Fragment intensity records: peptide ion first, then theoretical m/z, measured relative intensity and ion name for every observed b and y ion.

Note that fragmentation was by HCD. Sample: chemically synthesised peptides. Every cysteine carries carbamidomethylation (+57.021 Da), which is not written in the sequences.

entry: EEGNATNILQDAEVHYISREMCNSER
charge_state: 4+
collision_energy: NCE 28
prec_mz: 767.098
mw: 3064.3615
mz_array: [175.119,259.092,316.114,430.157,501.194,527.901,560.924,584.745,602.242,603.938,627.617,641.287,665.960,708.646,716.285,722.819,746.341,784.035,791.348,796.308,822.050,829.369,840.883,855.732,879.411,905.404,917.426,936.433,940.923,942.453,998.436,1062.465,1119.007,1175.549,1232.571,1283.095]
intensity_array: [85,235,43,45,83,104,85,45,16,26,137,86,174,365,43,209,1000,289,357,20,290,59,168,382,138,154,31,100,279,77,567,615,662,105,64,26]
assignment: ["y1","b2","b3","b4","b5","y12^3+","y13^3+","y9^2+","b6","y14^3+","y15^3+","y10^2+","y16^3+","y17^3+","b7","y11^2+","y18^3+","y19^3+","y12^2+","y6","y20^3+","b8","y13^2+","y21^3+","y22^3+","y14^2+","y23^3+","y24^3+","y15^2+","b9","y16^2+","y17^2+","y18^2+","y19^2+","y20^2+","y21^2+"]

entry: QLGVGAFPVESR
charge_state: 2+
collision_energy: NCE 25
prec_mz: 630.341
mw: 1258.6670
mz_array: [175.119,242.150,262.151,299.171,367.695,391.194,398.240,431.725,455.261,490.262,509.769,526.298,566.311,587.315,673.367,734.383,770.420,805.420,862.442,869.488,961.510,998.531,1018.532,1085.563,1131.616]
intensity_array: [15,287,114,150,28,47,163,5,26,17,28,39,22,721,43,397,2,167,1000,6,98,8,541,2,23]
assignment: ["y1","b2","y2","b3","y6^2+","y3","b4","y8^2+","b5","y4","y10^2+","b6","y11^2+","y5","b7","y6","b8","y7","y8","b9","y9","b10","y10","b11","y11"]

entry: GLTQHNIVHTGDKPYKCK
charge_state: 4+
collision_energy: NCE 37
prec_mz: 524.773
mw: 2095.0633
mz_array: [147.113,171.113,272.160,307.143,348.181,435.238,498.253,548.776,566.291,598.302,617.306,651.321,695.354,764.405,780.404,823.449,848.933,995.498,1096.546]
intensity_array: [1000,682,187,948,445,273,281,338,752,448,657,453,996,241,320,283,251,316,244]
assignment: ["y1","b2","b3","y2","y5^2+","y3","y8^2+","y9^2+","y14^3+","y4","y10^2+","b6","y5","b7","y13^2+","y6","y14^2+","y8","y9"]

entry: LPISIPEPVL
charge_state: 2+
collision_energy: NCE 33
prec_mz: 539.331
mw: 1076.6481
mz_array: [132.102,211.144,324.228,328.223,411.260,524.344,750.440]
intensity_array: [306,93,43,198,135,391,1000]
assignment: ["y1","b2","b3","y3","b4","b5","b7"]

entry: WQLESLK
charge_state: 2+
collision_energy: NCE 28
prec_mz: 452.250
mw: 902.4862
mz_array: [147.113,260.197,315.145,347.229,428.229,476.271,589.356,644.304,717.414]
intensity_array: [130,57,201,177,18,146,1000,4,511]
assignment: ["y1","y2","b2","y3","b3","y4","y5","b5","y6"]

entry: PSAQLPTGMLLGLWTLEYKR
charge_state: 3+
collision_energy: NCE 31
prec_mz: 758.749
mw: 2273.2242
mz_array: [175.119,185.092,256.129,384.188,405.229,466.277,497.272,498.269,554.811,583.322,595.320,639.864,708.404,752.394,809.452,883.434,889.487,946.029,995.531,996.518,1045.577,1108.615,1109.602,1165.636,1166.624,1278.720,1279.708,1391.805]
intensity_array: [233,191,221,427,99,148,481,230,74,102,198,84,229,129,543,270,1000,249,607,465,156,150,143,641,720,248,252,69]
assignment: ["y1","b2","b3","b4","y6^2+","y3","b5","y7^2+","y8^2+","y9^2+","y4","y10^2+","y5","b8","y6","b9","y15^2+","y16^2+","y7","b10","y18^2+","y8","b11","y9","b12","y10","b13","y11"]

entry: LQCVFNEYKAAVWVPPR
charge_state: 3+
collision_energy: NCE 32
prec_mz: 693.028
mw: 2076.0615
mz_array: [175.119,242.150,272.172,369.224,402.181,468.293,512.309,593.840,654.372,715.383,753.441,788.917,824.478,838.451,891.403,895.515,918.467,982.496,1023.610,1182.561,1186.673]
intensity_array: [208,498,33,1000,157,317,29,43,663,48,268,315,259,190,36,478,640,40,202,32,118]
assignment: ["y1","b2","y2","y3","b3","y4","y9^2+","y10^2+","y5","y12^2+","y6","y13^2+","y7","y14^2+","b7","y8","y15^2+","y16^2+","y9","b9","y10"]